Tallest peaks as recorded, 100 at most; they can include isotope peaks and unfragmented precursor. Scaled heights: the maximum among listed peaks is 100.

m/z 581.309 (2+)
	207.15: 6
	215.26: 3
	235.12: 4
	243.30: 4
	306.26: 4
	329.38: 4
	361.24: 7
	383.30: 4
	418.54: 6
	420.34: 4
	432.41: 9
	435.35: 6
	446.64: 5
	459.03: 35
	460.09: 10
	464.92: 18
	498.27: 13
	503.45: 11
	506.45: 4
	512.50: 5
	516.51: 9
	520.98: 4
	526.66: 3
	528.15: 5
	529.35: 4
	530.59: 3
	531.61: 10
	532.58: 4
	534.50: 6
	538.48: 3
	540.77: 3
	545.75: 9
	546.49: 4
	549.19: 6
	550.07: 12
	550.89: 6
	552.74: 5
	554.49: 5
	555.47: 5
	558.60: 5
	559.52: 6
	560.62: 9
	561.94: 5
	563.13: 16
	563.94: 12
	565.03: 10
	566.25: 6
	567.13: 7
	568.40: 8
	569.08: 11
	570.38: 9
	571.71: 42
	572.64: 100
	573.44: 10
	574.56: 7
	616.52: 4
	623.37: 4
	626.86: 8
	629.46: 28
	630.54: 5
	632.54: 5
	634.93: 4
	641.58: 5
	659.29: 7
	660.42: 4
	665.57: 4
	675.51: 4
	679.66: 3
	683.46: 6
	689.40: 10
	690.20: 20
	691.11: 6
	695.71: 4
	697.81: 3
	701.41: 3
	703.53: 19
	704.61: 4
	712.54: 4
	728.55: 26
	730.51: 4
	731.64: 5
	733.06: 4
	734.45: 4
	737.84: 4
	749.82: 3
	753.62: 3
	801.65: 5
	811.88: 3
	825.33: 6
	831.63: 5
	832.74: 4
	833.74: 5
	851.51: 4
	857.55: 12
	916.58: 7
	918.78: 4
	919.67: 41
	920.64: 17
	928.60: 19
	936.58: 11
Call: LESESLAASVR [confident, 99%]
Chemical formula: C48H84N14O19 | Calculated mass: 1160.6037 Da | Intensity explained: 31% | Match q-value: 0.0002 | Neutral mass: 1160.603 Da
Peaks accounted for: 215.26 (a2), 243.30 (b2), 361.24 (y3), 432.41 (y4), 459.03 (b4), 460.09 (b4 M+1), 503.45 (y5), 546.49 (b5), 572.64 (parent-H2O++), 616.52 (y6), 703.53 (y7), 704.61 (y7 M+1), 712.54 (b7-H2O), 730.51 (b7), 801.65 (b8), 919.67 (y9), 920.64 (y9 M+1)

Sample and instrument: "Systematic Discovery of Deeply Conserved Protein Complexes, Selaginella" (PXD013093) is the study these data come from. Source organism: Selaginella moellendorffii. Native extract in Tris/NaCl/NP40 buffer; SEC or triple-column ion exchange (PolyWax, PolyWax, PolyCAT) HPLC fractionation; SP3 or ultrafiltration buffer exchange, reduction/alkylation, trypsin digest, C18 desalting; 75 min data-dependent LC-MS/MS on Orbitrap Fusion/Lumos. The sample: run type: fraction series; material: green tissue; extract: native protein extract, size exclusion chromatography; fraction: SEC fraction 04. enzyme=trypsin. Measurements were performed with Orbitrap Fusion Lumos as the instrument. Fragments were measured at unit resolution, so match them within 0.5 m/z.